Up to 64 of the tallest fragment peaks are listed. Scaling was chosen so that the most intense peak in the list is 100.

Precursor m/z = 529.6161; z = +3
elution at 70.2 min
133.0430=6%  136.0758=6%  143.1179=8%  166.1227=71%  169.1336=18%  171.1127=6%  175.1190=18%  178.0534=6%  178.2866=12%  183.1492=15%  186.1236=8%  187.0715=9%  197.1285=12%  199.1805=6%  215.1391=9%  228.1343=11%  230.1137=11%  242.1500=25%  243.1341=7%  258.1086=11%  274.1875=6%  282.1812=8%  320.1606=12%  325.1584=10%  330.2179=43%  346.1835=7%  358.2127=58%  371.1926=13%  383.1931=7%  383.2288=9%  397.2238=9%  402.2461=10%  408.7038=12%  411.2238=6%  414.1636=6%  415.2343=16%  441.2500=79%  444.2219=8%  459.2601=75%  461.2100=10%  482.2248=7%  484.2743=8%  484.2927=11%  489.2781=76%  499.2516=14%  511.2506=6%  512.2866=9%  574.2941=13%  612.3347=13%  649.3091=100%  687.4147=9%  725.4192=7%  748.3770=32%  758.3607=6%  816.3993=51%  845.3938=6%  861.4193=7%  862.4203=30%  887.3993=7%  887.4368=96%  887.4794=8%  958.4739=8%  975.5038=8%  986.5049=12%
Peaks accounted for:
133.0430  immonium C(cam)
175.1190  y1
242.1500  b3
274.1875  y2
325.1584  y5²⁺
371.1926  int(LQE)
402.2461  y3
482.2248  b5-NH3
484.2743  int(LQEI)
489.2781  y4
499.2516  b5
612.3347  b6
649.3091  y5
725.4192  b7
748.3770  y6
845.3938  y7-NH3
862.4203  y7
958.4739  y8-NH3
975.5038  y8
Possible sequences:
1) GALQEILNVC(cam)SQVR | high, 99%
Modifications: carbamidomethylation on C10 | Elemental formula: C66H115N21O22S | Theoretical neutral mass: 1585.8246 Da | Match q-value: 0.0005 | From protein: Magnesium-transporting ATPase, P-type 1 (mgtA, P0ABB9) | Position in protein: 469-482 | Species: Escherichia coli

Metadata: The sample was obtained from Escherichia coli. Sample conditions: run type: fraction series; strain: K12; material: affinity pull-down eluate from cell lysate; genotype: SPA-tagged rpoB; treatment: anti-FLAG pull-down, bait RpoB; extract: sulfo-SDA crosslinked tryptic peptides, peptide size exclusion fraction; fraction: SEC fraction 10. Digestion of the proteins employed trypsin. MS/MS acquired on Orbitrap Fusion Lumos.